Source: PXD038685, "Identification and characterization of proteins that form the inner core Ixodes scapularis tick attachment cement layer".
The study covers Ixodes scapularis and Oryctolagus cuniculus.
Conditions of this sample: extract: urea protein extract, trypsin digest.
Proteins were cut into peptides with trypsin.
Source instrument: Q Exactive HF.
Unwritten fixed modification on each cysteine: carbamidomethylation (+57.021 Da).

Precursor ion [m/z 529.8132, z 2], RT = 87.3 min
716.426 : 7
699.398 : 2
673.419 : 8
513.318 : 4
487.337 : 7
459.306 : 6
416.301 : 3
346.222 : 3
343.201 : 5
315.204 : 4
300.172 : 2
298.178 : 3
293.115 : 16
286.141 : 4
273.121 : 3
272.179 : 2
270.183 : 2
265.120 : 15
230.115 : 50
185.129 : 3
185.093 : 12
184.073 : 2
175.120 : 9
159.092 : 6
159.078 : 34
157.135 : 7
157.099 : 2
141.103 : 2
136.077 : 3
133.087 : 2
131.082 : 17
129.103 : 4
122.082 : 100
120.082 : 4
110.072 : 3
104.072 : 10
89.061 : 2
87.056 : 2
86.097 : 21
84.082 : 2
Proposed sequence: SAALWALK(+43.01)R
Match probability: 90%
Modified residues: carbamylation on K8 | Mass error: +8.1 ppm | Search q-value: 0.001 | From protein: Hemelipoglycoprotein, putative (IscW_ISCW012424, B7QGE3) | Species: Ixodes scapularis | Residues whose order the peaks leave open: S1-A2, W5-A6
Annotation: 86.097: imm. L/I, 131.082: a2, 157.135: internal-AL-CO, 159.078: b2, 159.092: imm. W, 175.120: y1, 185.129: internal-AL, 230.115: b3, 272.179: internal-LW-CO, 300.172: internal-LW, 315.204: a4, 343.201: b4, 346.222: y2, 459.306: y3, 513.318: y4-NH3, 699.398: y5-NH3, 716.426: y5